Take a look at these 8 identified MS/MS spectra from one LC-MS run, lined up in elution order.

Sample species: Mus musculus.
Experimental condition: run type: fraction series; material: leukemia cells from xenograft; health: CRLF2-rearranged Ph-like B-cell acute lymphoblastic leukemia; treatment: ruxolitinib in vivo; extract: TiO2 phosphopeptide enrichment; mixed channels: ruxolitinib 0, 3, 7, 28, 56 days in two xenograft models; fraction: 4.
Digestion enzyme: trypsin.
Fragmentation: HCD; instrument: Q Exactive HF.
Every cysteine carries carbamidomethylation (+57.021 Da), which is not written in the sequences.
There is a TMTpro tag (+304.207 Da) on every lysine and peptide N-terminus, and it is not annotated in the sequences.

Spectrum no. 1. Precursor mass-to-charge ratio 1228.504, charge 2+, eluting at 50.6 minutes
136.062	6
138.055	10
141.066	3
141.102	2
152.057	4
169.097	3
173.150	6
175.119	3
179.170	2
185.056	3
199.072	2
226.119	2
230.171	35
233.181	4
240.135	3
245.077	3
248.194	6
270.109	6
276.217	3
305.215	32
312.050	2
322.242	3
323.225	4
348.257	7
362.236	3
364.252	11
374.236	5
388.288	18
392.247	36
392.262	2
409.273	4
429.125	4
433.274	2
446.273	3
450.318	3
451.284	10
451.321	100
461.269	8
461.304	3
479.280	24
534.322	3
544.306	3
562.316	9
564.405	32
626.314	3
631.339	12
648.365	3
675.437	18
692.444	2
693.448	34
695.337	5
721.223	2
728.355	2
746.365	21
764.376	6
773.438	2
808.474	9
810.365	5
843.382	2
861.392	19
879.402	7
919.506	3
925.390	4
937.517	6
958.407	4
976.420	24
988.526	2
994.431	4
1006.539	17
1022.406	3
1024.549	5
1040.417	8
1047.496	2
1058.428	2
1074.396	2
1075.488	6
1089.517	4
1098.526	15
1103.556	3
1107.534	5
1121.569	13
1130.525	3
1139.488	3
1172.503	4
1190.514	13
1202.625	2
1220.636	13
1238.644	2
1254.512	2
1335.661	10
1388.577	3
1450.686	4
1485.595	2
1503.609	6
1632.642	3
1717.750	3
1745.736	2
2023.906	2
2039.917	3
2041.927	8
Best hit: SSM(+15.99)S(+79.97)DDDVDS(+79.97)EDELK
Conf.: 0.99
Fragment matches: 245.077 is internal-ED | 305.215 is tag ion | 364.252 is a(1) | 392.247 is b(1) | 451.284 is a(2) | 451.321 is y(1) | 461.269 is b(2)-H2O | 479.280 is b(2) | 562.316 is b(3)-CH4SO | 564.405 is y(2) | 626.314 is b(3) | 675.437 is y(3)-H2O | 693.448 is y(3) | 695.337 is b(4)-H3PO4 | 808.474 is y(4) | 810.365 is b(5)-H3PO4 | 919.506 is y(5)-H2O | 925.390 is b(6)-H3PO4 | 937.517 is y(5) | 1006.539 is y(6)-H3PO4 | 1040.417 is b(7)-H3PO4 | 1074.396 is b(7)-CH4SO | 1121.569 is y(7)-H3PO4 | 1139.488 is b(8)-H3PO4 | 1220.636 is y(8)-H3PO4 | 1254.512 is b(9)-H3PO4 | 1335.661 is y(9)-H3PO4 | 1450.686 is y(10)-H3PO4

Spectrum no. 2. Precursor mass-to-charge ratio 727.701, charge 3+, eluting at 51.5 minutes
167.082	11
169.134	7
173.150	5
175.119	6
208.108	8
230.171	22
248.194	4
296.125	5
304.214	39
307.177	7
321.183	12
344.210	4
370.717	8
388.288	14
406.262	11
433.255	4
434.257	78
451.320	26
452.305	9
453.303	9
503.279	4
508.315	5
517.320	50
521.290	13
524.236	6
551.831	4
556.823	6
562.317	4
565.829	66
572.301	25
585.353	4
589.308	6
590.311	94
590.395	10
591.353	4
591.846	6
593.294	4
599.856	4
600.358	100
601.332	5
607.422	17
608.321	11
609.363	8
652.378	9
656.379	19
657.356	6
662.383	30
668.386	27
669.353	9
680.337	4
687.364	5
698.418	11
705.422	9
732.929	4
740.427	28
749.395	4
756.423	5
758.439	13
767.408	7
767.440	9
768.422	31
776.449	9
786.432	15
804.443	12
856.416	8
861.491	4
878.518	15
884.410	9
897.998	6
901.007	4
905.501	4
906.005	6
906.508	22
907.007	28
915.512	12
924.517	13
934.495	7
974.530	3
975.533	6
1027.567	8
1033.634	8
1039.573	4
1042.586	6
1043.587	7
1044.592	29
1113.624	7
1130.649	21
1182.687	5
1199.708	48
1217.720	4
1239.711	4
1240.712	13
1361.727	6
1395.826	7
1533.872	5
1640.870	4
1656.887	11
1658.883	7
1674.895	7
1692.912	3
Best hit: ESS(+79.97)PVPS(+79.97)PTLDRK
Conf.: 0.99
Fragment matches: 304.214 is y(2) 2+ | 406.262 is a(1) | 434.257 is b(1) | 451.320 is y(1) | 503.279 is b(2)-H2O | 508.315 is y(6)-H2O 2+ | 517.320 is y(6) 2+ | 521.290 is b(2) | 551.831 is y(7)-H3PO4 2+ | 590.311 is b(3)-H3PO4 | 590.395 is y(2)-NH3 | 600.358 is y(8)-H3PO4 2+ | 607.422 is y(2) | 687.364 is b(4)-H3PO4 | 698.418 is y(10)-H3PO4 2+ | 705.422 is y(3)-NH3 | 786.432 is b(5)-H3PO4 | 856.416 is a(5) | 884.410 is b(5) | 1033.634 is y(6) | 1199.708 is y(8)-H3PO4 | 1395.826 is y(10)-H3PO4

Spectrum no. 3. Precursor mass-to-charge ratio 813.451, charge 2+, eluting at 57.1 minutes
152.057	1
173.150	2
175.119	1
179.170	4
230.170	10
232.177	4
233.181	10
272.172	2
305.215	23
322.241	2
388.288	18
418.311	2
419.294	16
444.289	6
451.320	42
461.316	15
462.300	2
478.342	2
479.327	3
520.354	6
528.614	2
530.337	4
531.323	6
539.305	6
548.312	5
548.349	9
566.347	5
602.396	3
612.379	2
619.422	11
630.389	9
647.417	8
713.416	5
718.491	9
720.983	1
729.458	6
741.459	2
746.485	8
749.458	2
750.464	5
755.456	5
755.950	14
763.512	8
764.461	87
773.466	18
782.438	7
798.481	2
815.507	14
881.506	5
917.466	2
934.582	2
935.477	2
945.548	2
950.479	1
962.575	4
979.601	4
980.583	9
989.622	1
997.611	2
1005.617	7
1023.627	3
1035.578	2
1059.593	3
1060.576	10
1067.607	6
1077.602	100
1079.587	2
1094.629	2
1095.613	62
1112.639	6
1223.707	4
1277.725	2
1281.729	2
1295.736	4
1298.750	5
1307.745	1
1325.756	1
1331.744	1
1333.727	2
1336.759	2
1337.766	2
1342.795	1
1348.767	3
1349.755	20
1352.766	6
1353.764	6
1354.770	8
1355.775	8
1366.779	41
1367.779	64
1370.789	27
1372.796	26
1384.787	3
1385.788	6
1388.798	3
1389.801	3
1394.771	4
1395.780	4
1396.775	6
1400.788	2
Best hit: RSVVS(+79.97)FDK
Conf.: 0.99
Fragment matches: 305.215 is tag ion | 451.320 is y(1) | 461.316 is b(1) | 520.354 is a(2) | 530.337 is b(2)-H2O | 531.323 is b(2)-NH3 | 539.305 is b(7)-H3PO4 2+ | 548.349 is b(2) | 566.347 is y(2) | 619.422 is a(3) | 630.389 is b(3)-NH3 | 647.417 is b(3) | 713.416 is y(3) | 718.491 is a(4) | 729.458 is b(4)-NH3 | 746.485 is b(4) | 764.461 is precursor-H3PO4 2+ | 782.438 is y(4)-H3PO4 | 815.507 is b(5)-H3PO4 | 881.506 is y(5)-H3PO4 | 962.575 is b(6)-H3PO4 | 980.583 is y(6)-H3PO4 | 1067.607 is y(7)-H3PO4 | 1077.602 is b(7)-H3PO4

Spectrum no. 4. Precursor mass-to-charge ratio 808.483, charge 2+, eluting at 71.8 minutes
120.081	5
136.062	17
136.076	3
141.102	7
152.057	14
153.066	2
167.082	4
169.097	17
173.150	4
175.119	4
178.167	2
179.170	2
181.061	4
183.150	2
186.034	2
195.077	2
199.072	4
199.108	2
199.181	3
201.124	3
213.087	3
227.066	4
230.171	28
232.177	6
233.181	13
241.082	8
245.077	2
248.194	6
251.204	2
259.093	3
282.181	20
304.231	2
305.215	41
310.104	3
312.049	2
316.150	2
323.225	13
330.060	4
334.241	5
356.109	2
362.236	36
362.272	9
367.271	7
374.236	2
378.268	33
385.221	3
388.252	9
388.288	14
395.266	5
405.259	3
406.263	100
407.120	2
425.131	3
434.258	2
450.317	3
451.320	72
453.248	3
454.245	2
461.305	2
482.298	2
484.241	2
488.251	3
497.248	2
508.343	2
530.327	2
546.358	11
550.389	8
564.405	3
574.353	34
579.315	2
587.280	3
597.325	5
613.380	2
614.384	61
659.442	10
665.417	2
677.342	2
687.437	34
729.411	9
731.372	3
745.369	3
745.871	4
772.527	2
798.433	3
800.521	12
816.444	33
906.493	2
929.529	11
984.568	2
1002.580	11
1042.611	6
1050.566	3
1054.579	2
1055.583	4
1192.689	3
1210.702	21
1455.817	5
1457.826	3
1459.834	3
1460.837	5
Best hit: TPALISDYK
Conf.: 0.99
Fragment matches: 136.076 is immonium Y | 141.102 is internal-PA-CO | 169.097 is internal-PA | 201.124 is internal-IS | 282.181 is internal-PAL | 305.215 is tag ion | 316.150 is internal-ISD | 378.268 is a(1) | 395.266 is internal-PALI | 406.263 is b(1) | 451.320 is y(1) | 482.298 is internal-PALIS | 546.358 is a(3) | 574.353 is b(3) | 597.325 is internal-PALISD | 614.384 is y(2) | 659.442 is a(4) | 687.437 is b(4) | 729.411 is y(3) | 772.527 is a(5) | 798.433 is y(4)-H2O | 800.521 is b(5) | 816.444 is y(4) | 929.529 is y(5) | 984.568 is b(7)-H2O | 1002.580 is b(7) | 1042.611 is y(6) | 1192.689 is y(8)-H2O | 1210.702 is y(8)

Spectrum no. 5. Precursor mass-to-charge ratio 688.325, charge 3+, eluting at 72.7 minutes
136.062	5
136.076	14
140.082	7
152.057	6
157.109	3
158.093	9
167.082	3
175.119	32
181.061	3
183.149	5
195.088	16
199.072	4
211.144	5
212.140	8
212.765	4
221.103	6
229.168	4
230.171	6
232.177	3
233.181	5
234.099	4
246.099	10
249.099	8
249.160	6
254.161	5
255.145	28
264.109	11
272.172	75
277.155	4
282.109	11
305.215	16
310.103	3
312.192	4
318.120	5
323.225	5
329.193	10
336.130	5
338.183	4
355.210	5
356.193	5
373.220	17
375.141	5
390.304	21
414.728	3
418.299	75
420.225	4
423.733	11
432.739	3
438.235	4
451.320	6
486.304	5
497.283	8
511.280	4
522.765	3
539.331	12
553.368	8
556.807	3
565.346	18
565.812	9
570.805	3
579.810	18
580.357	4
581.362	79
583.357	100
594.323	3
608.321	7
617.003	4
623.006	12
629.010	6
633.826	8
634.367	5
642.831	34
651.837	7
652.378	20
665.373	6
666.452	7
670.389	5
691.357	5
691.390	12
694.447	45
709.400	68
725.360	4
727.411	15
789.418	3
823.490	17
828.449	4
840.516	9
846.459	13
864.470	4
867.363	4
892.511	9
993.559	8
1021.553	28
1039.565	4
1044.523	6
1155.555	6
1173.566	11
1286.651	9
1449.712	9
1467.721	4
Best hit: IYLES(+79.97)EHGS(+79.97)PLTPR
Conf.: 0.99
Fragment matches: 136.076 is immonium Y | 157.109 is y(1)-H2O | 158.093 is y(1)-NH3 | 175.119 is y(1) | 183.149 is internal-PL-CO | 195.088 is internal-HG | 211.144 is internal-PL | 249.160 is internal-YL-CO | 254.161 is y(2)-H2O | 255.145 is y(2)-NH3 | 272.172 is y(2) | 277.155 is internal-YL | 305.215 is tag ion | 312.192 is internal-PLT | 355.210 is y(3)-H2O | 356.193 is y(3)-NH3 | 373.220 is y(3) | 390.304 is a(1) | 418.299 is b(1) | 423.733 is y(8)-H3PO4 2+ | 486.304 is y(4) | 553.368 is a(2) | 565.346 is y(5)-H2O | 579.810 is b(7)-H3PO4 2+ | 581.362 is b(2) | 583.357 is y(5) | 608.321 is b(8)-H3PO4 2+ | 652.378 is y(6)-H3PO4 | 666.452 is a(3) | 694.447 is b(3) | 709.400 is y(7)-H3PO4 | 823.490 is b(4) | 846.459 is y(8)-H3PO4 | 892.511 is b(5)-H3PO4 | 1021.553 is b(6)-H3PO4

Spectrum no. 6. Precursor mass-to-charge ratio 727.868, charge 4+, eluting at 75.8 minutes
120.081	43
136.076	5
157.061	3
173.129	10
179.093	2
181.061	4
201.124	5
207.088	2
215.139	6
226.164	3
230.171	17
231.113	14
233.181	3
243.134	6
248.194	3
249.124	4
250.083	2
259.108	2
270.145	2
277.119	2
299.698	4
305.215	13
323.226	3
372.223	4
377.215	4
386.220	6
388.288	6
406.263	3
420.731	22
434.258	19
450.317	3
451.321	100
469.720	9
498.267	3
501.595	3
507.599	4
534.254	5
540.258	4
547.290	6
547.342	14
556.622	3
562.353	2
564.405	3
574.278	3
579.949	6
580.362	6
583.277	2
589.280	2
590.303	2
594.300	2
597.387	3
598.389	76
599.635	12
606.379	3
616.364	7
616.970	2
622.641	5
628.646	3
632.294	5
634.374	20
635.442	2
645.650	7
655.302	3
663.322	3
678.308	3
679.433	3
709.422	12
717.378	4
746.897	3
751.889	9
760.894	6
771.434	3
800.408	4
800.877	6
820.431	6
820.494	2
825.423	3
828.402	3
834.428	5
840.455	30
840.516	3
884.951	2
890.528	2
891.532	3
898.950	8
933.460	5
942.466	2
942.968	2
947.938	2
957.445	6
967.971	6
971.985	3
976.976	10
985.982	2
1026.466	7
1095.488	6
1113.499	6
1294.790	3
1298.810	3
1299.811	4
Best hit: ELSHS(+79.97)PPRENSFESSLEFK
Conf.: 0.99
Fragment matches: 120.081 is immonium F | 173.129 is internal-LS-CO | 201.124 is internal-LS | 215.139 is internal-LE-CO | 226.164 is y(1) 2+ | 243.134 is internal-LE | 249.124 is internal-FE-CO | 259.108 is internal-FE-H2O | 277.119 is internal-FE | 299.698 is y(2) 2+ | 305.215 is tag ion | 377.215 is b(4)-H2O 2+ | 386.220 is b(4) 2+ | 406.263 is a(1) | 420.731 is b(5)-H3PO4 2+ | 434.258 is b(1) | 451.321 is y(1) | 469.720 is b(5) 2+ | 540.258 is b(11) 3+ | 547.342 is b(2) | 589.280 is b(12) 3+ | 594.300 is internal-PPREN | 598.389 is y(2) | 606.379 is a(3) | 616.364 is b(3)-H2O | 632.294 is b(13) 3+ | 634.374 is b(3) | 709.422 is y(3)-H2O | 717.378 is b(10)-H3PO4 2+ | 760.894 is b(11)-H3PO4 2+ | 771.434 is b(4) | 800.877 is b(11)-H2O 2+ | 834.428 is b(12)-H3PO4 2+ | 840.455 is b(5)-H3PO4 | 840.516 is y(4) | 898.950 is b(13)-H3PO4 2+ | 942.466 is b(14)-H3PO4 2+ | 942.968 is b(14)-H3PO4 2+ isotope | 947.938 is b(13) 2+ | 985.982 is b(15)-H3PO4 2+ | 1026.466 is b(15)-NH3 2+

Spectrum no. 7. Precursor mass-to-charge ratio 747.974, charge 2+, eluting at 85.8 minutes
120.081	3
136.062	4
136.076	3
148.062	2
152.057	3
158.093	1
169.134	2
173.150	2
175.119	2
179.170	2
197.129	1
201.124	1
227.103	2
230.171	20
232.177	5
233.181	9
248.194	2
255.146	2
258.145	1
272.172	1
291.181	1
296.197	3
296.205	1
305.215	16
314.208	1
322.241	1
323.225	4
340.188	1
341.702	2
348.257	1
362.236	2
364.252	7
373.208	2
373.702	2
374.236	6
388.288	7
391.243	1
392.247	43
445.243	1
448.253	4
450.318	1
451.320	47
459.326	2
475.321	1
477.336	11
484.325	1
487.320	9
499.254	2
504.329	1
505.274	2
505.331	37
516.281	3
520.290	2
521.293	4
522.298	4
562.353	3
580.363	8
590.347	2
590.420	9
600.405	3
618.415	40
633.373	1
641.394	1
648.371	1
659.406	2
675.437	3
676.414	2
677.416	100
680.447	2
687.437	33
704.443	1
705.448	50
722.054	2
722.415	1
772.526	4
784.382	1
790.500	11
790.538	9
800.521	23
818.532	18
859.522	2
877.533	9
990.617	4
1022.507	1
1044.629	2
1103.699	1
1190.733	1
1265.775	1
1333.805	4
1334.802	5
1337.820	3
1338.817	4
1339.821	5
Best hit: SLLSLPEK
Conf.: 0.99
Fragment matches: 201.124 is internal-LS | 227.103 is internal-PE | 296.197 is internal-LLS-H2O | 305.215 is tag ion | 314.208 is internal-LLS | 340.188 is internal-LPE | 364.252 is a(1) | 392.247 is b(1) | 451.320 is y(1) | 477.336 is a(2) | 487.320 is b(2)-H2O | 505.331 is b(2) | 562.353 is y(2)-H2O | 580.363 is y(2) | 590.420 is a(3) | 600.405 is b(3)-H2O | 618.415 is b(3) | 659.406 is y(3)-H2O | 677.416 is y(3) | 687.437 is b(4)-H2O | 705.448 is b(4) | 790.500 is y(4) | 790.538 is a(5) | 800.521 is b(5)-H2O | 818.532 is b(5) | 859.522 is y(5)-H2O | 877.533 is y(5) | 990.617 is y(6) | 1044.629 is b(7) | 1103.699 is y(7)

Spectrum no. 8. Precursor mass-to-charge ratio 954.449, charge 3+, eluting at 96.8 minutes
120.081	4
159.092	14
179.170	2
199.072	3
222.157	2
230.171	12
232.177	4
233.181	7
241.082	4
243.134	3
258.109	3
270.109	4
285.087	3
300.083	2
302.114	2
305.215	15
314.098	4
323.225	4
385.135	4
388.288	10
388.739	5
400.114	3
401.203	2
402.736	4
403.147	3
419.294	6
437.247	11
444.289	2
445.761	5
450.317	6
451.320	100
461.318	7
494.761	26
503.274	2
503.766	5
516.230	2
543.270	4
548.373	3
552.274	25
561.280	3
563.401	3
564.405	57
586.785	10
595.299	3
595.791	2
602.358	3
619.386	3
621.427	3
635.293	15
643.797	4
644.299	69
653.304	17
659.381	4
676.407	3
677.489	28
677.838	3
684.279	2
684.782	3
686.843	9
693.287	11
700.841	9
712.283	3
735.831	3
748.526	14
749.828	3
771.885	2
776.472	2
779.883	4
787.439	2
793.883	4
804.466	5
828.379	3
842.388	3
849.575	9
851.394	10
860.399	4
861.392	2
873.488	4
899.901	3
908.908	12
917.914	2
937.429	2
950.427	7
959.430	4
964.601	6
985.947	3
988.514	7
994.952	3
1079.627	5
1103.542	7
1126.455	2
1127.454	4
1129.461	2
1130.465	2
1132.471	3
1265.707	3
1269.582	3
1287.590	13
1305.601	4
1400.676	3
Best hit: RGTGQS(+79.97)DDS(+79.97)DIWDDTALIK
Conf.: 0.99
Fragment matches: 159.092 is immonium W | 302.114 is internal-WD | 305.215 is tag ion | 401.203 is internal-DTAL | 402.736 is b(5) 2+ | 403.147 is internal-DDTA | 437.247 is b(6)-H3PO4 2+ | 451.320 is y(1) | 461.318 is b(1) | 494.761 is b(7)-H3PO4 2+ | 552.274 is b(8)-H3PO4 2+ | 564.405 is y(2) | 602.358 is b(3)-NH3 | 619.386 is b(3) | 659.381 is b(4)-NH3 | 676.407 is b(4) | 677.489 is y(3) | 693.287 is b(10)-H3PO4 2+ | 748.526 is y(4) | 749.828 is b(11)-H3PO4 2+ | 776.472 is a(5) | 787.439 is b(5)-NH3 | 804.466 is b(5) | 849.575 is y(5) | 873.488 is b(6)-H3PO4 | 937.429 is y(13)-NH3 2+ | 964.601 is y(6) | 988.514 is b(7)-H3PO4 | 1079.627 is y(7) | 1103.542 is b(8)-H3PO4 | 1265.707 is y(8)